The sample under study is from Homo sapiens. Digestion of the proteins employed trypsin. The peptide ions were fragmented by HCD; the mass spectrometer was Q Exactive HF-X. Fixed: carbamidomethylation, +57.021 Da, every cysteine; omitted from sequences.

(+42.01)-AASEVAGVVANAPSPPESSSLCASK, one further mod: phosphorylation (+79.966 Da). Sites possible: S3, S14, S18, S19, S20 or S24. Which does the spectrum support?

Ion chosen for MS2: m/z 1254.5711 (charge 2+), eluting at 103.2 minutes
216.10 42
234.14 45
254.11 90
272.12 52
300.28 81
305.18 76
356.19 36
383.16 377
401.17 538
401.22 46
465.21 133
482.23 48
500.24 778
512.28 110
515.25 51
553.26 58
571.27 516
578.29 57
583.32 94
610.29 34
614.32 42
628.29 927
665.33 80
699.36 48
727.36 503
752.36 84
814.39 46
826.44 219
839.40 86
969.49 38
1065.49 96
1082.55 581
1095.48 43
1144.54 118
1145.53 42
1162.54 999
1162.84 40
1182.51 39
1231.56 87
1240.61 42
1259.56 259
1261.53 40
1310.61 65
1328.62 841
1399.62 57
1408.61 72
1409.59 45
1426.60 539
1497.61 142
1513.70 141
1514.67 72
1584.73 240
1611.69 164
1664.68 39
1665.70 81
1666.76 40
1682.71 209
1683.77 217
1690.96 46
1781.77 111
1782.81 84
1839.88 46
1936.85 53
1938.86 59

The modification is located at S14, i.e. (+42.01)-AASEVAGVVANAPS(+79.97)PPESSSLCASK. S14 fits y8 at 839.40 and y10 at 1065.49; the alternative, S18, fails to. The signal assigned to y7 at 752.36, y8 at 839.40 and y10 at 1065.49 is compatible with S14 and not with S19. The observation of y7 at 752.36, y8 at 839.40 and y10 at 1065.49 is consistent with S14 and inconsistent with S20.

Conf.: 99%
Identified fragments:
y11: 1162.54
b7: 628.29
y13-H3PO4: 1328.62
b5: 500.24
b12: 1082.55
y13: 1426.60
b4: 401.17
b6: 571.27
b8: 727.36
b4-H2O: 383.16
y16-H3PO4: 1584.73
b9: 826.44
y16: 1682.71
y15: 1611.69
y14: 1497.61
y15-H3PO4: 1513.70
y4: 465.21
y11-H2O: 1144.54
y17: 1781.77
y10: 1065.49
b3-H2O: 254.11
y12-H3PO4: 1231.56
y8: 839.40
y7: 752.36
y16-NH3: 1665.70
y6: 665.33
y3: 305.18
b6-H2O: 553.26
y5: 578.29
b3: 272.12
b5-H2O: 482.23
y19-H3PO4: 1839.88
y2: 234.14
y11-NH3: 1145.53
y16-H2O: 1664.68
int. VANA: 356.19
b7-H2O: 610.29